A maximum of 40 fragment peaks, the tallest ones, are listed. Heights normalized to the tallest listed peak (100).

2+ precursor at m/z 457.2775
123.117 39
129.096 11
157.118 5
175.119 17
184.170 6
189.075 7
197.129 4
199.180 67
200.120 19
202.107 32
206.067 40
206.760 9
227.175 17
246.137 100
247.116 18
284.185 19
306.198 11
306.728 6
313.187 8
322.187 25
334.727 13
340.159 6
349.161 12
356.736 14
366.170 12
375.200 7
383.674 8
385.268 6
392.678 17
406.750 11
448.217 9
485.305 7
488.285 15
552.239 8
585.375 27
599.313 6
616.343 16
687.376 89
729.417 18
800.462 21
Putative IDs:
1. ILAQIEAR	0.99
Modifications: none; Monoisotopic mass: 912.5393 Da; From protein: DNA-binding protein PF1087 (PF1087, Q8U1W7); Species: Pyrococcus furiosus; Measured neutral mass: 912.540 Da; Order taken from the database: E6-A7
Peak assignments:
| m/z | ion |
|---|---|
| 175.119 | y1 |
| 375.200 | y3 |
| 488.285 | y4 |
| 616.343 | y5 |
| 687.376 | y6 |
| 800.462 | y7 |
| 227.175 | b2 |
| 599.313 | y5-NH3 |
| 199.180 | a2 |
| 313.187 | LAQ internal |

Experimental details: The specimen is from Pyrococcus furiosus. Conditions of this sample: strain: HisOnly; material: His-tag affinity eluate from cell lysate; genotype: plasmid expressing 6xHis-tag only; treatment: pulldown bait: His-tag only (control); time: 12 hours growth; medium: half-strength SME with yeast extract, peptone, pyruvate; setting: 95 °C, anaerobic. enzyme=trypsin. Mass spectrometer used: Q Exactive HF.